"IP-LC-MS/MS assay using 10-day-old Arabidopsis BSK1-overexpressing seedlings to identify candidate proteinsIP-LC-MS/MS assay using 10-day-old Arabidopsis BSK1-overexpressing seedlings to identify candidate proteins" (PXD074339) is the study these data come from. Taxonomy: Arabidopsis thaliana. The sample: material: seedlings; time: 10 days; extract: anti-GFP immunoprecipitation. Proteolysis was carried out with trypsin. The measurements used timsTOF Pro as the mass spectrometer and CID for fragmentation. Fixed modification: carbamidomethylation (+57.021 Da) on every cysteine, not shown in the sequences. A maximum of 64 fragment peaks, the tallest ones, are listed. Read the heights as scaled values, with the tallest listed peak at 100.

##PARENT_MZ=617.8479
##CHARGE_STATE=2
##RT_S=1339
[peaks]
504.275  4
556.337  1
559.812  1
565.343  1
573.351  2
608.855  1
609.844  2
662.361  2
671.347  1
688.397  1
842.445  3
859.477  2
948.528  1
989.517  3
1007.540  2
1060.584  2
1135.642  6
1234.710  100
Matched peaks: 573.351 is y4, 1007.540 is y8, 504.275 is y8 2+, 1135.642 is y9, 662.361 is b6, 1060.584 is b9, 556.337 is y4-NH3, 671.347 is y5-NH3, 842.445 is y7-H2O, 989.517 is y8-H2O, 559.812 is y9-NH3 2+, 608.855 is p-H2O 2+, 1234.710 is p
First choice: VKFTADELRR, probability 90%
Theoretical neutral mass: 1233.6830 Da
Cleavages seen: 4 of 9
Organism: Arabidopsis thaliana
Neutral mass: 1233.681 Da
Order taken from the database: F3-D6, E7-R9